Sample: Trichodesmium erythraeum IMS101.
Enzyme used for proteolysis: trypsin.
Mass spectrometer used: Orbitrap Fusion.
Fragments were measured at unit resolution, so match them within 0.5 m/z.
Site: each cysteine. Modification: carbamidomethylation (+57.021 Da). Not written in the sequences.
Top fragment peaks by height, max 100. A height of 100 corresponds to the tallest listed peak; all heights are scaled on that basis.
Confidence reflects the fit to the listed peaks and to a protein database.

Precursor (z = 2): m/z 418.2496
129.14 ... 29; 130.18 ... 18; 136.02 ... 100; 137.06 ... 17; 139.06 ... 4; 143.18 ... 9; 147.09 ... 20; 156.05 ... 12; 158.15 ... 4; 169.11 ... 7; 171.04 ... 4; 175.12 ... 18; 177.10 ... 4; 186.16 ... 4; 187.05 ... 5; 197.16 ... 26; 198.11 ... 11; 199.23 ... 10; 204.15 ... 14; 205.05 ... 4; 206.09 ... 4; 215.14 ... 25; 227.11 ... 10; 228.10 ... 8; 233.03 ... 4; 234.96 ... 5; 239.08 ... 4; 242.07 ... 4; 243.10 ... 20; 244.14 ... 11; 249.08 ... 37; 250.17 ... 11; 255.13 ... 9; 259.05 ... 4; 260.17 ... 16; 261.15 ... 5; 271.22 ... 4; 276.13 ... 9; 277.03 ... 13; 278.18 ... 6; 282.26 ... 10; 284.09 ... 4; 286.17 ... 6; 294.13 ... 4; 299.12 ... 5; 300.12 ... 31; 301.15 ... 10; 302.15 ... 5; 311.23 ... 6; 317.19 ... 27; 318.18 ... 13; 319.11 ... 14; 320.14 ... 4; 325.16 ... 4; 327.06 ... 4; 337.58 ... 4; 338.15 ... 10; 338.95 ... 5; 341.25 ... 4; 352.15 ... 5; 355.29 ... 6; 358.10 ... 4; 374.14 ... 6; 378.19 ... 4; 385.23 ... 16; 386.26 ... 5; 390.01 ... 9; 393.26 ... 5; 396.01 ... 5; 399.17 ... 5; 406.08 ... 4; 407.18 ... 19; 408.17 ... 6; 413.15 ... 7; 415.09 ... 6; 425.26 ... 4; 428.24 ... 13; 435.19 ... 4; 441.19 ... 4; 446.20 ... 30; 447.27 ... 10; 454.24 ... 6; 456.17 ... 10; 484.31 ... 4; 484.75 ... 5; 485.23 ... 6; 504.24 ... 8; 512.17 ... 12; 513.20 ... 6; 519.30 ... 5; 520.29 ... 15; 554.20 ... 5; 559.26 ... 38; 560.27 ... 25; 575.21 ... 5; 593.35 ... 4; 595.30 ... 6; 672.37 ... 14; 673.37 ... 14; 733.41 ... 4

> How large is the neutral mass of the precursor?
The calculation (m/z − 1.00728) × 2 returns 834.485 Da.

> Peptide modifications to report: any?
Nope.

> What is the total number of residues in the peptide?
Its length is 7 residues.

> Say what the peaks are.
y1 147.09 | y2 260.17 | y3 317.19 | y4 446.20 | y5 559.26 | y6 672.37 | b2 277.03 | b4 519.30 | y2-NH3 243.10 | y3-H2O 299.12 | y3-NH3 300.12 | y4-H2O 428.24 | b2-H2O 259.05 | a2 249.08 | y4 M+1 447.27

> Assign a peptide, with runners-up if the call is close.
- YLIEGLK, probability 99%